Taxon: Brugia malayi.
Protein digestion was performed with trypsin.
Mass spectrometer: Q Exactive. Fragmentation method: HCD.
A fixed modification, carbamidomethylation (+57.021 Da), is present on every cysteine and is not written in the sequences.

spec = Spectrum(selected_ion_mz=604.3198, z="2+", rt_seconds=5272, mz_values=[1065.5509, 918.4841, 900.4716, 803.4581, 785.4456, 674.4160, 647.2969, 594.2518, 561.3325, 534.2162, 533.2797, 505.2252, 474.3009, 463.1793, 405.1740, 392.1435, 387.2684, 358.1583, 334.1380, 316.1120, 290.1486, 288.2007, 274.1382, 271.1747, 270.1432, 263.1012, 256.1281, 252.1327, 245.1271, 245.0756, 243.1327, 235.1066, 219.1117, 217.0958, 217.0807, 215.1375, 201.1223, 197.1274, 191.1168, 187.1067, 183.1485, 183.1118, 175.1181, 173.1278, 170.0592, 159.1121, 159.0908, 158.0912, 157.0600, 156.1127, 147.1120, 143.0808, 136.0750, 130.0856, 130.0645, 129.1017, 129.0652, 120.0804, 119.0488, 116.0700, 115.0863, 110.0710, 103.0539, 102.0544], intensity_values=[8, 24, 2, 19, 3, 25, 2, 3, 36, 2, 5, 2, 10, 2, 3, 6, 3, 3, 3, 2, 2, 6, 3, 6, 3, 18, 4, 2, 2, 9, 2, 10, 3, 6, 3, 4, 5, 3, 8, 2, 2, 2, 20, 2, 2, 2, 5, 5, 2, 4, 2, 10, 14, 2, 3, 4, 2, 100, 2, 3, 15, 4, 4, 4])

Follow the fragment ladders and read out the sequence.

Charge 2+ and m/z 604.3198 put the neutral mass of the precursor at 1206.625 Da.

y series, read from the C-terminus, beginning at water plus a proton (19.018):
y1 175.1181: +156.1003 = R
y2 288.2007: +113.0826 = L/I
y3 387.2684: +99.0677 = V
y4 474.3009: +87.0325 = S
y5 561.3325: +87.0316 = S
y6 674.4160: +113.0835 = L/I
y7 803.4581: +129.0421 = E
y8 918.4841: +115.0260 = D
y9 1065.5509: +147.0668 = F
Delta mass, final y ion to intact peptide (MH+): 142.08 = perhaps A + A

b series, N-terminal residue first, counted from a proton (1.007):
b2 143.0808: +142.0735 = perhaps A + A
b3 290.1486: +147.0678 = F
b4 405.1740: +115.0254 = D
b5 534.2162: +129.0422 = E
b6 647.2969: +113.0807 = L/I

So far the sequence reads [142.0735]FDELSSVLR, with masses in place of the unread parts. L = Leu or Ile.

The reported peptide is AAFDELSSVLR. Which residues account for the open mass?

- AA: calculated 142.074, observed 142.0735
The whole peptide comes to 1206.624 Da, against 1206.625 measured.

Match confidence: secure
Fragment ions: 175.1181 [y1]; 288.2007 [y2]; 387.2684 [y3]; 474.3009 [y4]; 561.3325 [y5]; 674.4160 [y6]; 803.4581 [y7]; 918.4841 [y8]; 1065.5509 [y9]; 533.2797 [y9 2+]; 143.0808 [b2]; 290.1486 [b3]; 405.1740 [b4]; 534.2162 [b5]; 647.2969 [b6]; 158.0912 [y1-NH3]; 271.1747 [y2-NH3]; 785.4456 [y7-H2O]; 900.4716 [y8-H2O]; 115.0863 [a2]; 159.1121 [SV-CO internal]; 173.1278 [LS-CO internal]; 183.1118 [LS-H2O internal]; 187.1067 [SV internal]; 191.1168 [AF-CO internal]; 201.1223 [LS internal]; 215.1375 [EL-CO internal]; 217.0807 [DE-CO internal]; 219.1117 [AF internal]; 235.1066 [FD-CO internal]; 243.1327 [EL internal]; 245.0756 [DE internal]; 256.1281 [SSV-H2O internal]; 263.1012 [FD internal]; 274.1382 [SSV internal]; 334.1380 [AFD internal]; 358.1583 [DEL internal]; 392.1435 [FDE internal]; 463.1793 [AFDE internal]; 505.2252 [FDEL internal]; 102.0544 [imm(E)]; 120.0804 [imm(F)]